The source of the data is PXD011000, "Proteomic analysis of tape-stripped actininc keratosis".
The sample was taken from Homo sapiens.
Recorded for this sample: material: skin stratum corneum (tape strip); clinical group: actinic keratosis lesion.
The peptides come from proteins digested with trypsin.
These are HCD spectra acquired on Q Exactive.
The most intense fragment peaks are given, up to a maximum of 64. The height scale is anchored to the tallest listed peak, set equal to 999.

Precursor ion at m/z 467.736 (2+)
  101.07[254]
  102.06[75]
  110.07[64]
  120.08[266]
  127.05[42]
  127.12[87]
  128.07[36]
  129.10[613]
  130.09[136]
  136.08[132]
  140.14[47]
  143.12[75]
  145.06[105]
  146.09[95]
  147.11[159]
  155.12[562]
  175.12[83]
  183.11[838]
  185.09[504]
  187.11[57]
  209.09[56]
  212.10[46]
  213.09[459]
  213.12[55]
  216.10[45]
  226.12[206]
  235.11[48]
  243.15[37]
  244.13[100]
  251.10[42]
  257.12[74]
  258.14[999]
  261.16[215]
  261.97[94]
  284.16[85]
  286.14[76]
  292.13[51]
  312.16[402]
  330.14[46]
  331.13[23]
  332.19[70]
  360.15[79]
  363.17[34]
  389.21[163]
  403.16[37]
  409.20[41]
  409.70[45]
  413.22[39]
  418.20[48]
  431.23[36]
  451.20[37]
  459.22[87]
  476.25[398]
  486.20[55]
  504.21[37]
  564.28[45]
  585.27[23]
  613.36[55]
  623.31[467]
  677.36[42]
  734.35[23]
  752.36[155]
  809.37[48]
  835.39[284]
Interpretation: (+26)-VGEFSGANK
Match probability: 75%
Competing matches: another sequence or form (prob. 25%)
Explained peaks:
m/z 102.06: imm. E
m/z 120.08: imm. F
m/z 127.05: internal-SG-H2O
m/z 129.10: y1-H2O+
m/z 130.09: y1-NH3+
m/z 145.06: internal-SG
m/z 147.11: y1+
m/z 155.12: a2+
m/z 183.11: b2+
m/z 216.10: internal-SGA
m/z 235.11: internal-FS
m/z 243.15: y2-H2O+
m/z 244.13: y2-NH3+
m/z 261.16: y2+
m/z 284.16: a3+
m/z 292.13: internal-FSG
m/z 312.16: b3+
m/z 330.14: internal-SGAN
m/z 332.19: y3+
m/z 389.21: y4+
m/z 431.23: a4+
m/z 459.22: b4+
m/z 476.25: y5+
m/z 585.27: b6-H2O+
m/z 623.31: y6+
m/z 734.35: y7-H2O+
m/z 752.36: y7+
m/z 809.37: y8+